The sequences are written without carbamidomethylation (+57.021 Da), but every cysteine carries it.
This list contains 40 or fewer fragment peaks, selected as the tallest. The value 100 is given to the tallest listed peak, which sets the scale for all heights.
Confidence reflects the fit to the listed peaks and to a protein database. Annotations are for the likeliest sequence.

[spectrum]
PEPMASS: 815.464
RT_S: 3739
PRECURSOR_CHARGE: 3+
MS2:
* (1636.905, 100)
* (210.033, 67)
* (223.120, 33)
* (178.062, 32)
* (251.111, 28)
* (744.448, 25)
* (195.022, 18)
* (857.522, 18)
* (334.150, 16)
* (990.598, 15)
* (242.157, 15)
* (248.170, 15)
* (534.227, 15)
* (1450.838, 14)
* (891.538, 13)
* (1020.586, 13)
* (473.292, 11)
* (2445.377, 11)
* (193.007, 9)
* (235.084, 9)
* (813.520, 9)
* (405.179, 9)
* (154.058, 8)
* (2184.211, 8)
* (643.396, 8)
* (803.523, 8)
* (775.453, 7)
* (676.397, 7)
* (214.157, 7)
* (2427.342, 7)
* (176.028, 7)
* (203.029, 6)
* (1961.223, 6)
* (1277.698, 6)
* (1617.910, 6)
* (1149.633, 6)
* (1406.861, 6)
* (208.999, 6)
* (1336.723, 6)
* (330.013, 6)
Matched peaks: 891.538: y8 | 242.157: b2 | 1149.633: y20-H2O(2+) | 1336.723: b11-NH3 | 214.157: a2
Best match: QLNLKLLDNWDSLSSTVTKLR [toss-up]
Observed mass: 2443.370 Da

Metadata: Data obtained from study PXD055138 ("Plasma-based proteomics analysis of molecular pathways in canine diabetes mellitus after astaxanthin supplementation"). organism=Canis lupus familiaris. Conditions of this sample: material: blood plasma (pooled within group); health: diabetes mellitus; time: day 0; method: nano-LC C18, positive mode, Q-TOF compact, label-free. Proteins were digested with trypsin.